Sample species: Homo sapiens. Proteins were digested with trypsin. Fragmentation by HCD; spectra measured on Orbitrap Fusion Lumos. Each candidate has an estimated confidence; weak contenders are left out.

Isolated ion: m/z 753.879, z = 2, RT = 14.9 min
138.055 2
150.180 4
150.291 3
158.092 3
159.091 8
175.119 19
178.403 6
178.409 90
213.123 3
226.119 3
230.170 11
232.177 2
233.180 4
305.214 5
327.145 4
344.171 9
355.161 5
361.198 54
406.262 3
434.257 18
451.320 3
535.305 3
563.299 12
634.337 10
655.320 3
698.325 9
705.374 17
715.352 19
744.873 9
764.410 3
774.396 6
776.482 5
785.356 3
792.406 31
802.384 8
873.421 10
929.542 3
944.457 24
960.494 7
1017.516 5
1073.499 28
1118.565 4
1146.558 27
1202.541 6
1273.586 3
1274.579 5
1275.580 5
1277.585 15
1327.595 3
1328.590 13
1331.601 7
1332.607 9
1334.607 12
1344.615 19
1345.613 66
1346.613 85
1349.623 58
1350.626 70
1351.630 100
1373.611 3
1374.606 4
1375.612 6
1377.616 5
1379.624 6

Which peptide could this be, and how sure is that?
(+304.21)-EEAASPAGEWR [high]

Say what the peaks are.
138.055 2 n/a
150.180 4 n/a
150.291 3 n/a
158.092 3 y1-NH3
159.091 8 Imm-W
175.119 19 y1
178.403 6 n/a
178.409 90 n/a
213.123 3 n/a
226.119 3 int PAG
230.170 11 n/a
232.177 2 n/a
233.180 4 n/a
305.214 5 cleaved tag
327.145 4 n/a
344.171 9 y2-NH3
355.161 5 int PAGE
361.198 54 y2
406.262 3 a1
434.257 18 b1
451.320 3 n/a
535.305 3 a2
563.299 12 b2
634.337 10 b3
655.320 3 n/a
698.325 9 y6-NH3
705.374 17 b4
715.352 19 y6
744.873 9 p-H2O(2+)
764.410 3 a5
774.396 6 b5-H2O
776.482 5 n/a
785.356 3 y7-NH3
792.406 31 b5
802.384 8 y7
873.421 10 y8
929.542 3 n/a
944.457 24 y9
960.494 7 b7
1017.516 5 b8
1073.499 28 y10
1118.565 4 a9
1146.558 27 b9
1202.541 6 n/a
1273.586 3 n/a
1274.579 5 n/a
1275.580 5 n/a
1277.585 15 n/a
1327.595 3 n/a
1328.590 13 n/a
1331.601 7 n/a
1332.607 9 n/a
1334.607 12 n/a
1344.615 19 n/a
1345.613 66 n/a
1346.613 85 n/a
1349.623 58 n/a
1350.626 70 n/a
1351.630 100 n/a
1373.611 3 n/a
1374.606 4 n/a
1375.612 6 n/a
1377.616 5 n/a
1379.624 6 n/a

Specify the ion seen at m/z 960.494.
At m/z 960.494: b7, corresponding to the first 7 residues (EEAASPA), charge 1+.

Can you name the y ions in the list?
y1, y2, y6, y7, y8, y9 and y10.

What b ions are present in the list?
b1, b2, b3, b4, b5, b7, b8 and b9.

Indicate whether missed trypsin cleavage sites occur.
No site was missed.